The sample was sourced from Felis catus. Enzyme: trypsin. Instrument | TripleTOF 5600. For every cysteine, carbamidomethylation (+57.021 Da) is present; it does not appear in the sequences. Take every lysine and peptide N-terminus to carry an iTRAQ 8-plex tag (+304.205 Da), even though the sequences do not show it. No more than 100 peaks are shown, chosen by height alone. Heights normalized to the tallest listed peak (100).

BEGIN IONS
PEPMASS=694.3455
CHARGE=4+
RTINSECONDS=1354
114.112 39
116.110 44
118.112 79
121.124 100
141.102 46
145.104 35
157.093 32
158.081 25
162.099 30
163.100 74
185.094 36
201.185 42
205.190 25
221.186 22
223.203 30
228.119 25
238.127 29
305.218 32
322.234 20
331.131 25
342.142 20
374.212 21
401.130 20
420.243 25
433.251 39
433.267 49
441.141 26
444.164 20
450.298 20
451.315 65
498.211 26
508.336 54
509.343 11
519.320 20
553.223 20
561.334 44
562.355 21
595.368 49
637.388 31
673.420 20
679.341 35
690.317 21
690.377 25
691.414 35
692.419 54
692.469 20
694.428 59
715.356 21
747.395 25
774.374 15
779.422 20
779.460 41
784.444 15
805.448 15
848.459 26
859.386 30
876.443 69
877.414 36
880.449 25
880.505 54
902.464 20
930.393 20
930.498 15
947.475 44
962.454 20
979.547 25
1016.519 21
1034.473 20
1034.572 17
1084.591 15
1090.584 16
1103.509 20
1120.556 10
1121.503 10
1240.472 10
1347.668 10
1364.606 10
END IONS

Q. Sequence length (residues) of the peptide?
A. 21 residues.

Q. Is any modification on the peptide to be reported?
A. The answer is no.

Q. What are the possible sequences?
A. QQEGEASSQDMTAQVTSPSGK, probability 0.99

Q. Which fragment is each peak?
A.
- 451.315: y1 +K
- 508.336: y2 +G
- 595.368: y3 +S
- 692.419: y4 +P
- 779.460: y5 +S
- 880.505: y6 +T
- 433.267: b1 +Q
- 561.334: b2 +Q
- 690.377: b3 +E
- 747.395: b4 +G
- 876.443: b5 +E
- 947.475: b6 +A
- 1364.606: b10
- 1090.584: y8-NH3
- 1103.509: b8-H2O
- 114.112: tag reporter
- 116.110: tag reporter
- 118.112: tag reporter
- 509.343: y2 isotope

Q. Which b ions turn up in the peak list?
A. b1, b2, b3, b4, b5, b6 and b10.

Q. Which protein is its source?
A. Calponin-homology (CH) domain-containing protein (FLNC, A0ABI7X0H7), residues 2256 to 2276.

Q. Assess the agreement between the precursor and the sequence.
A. Theoretical m/z = 694.3485, thus error = -4.3 ppm.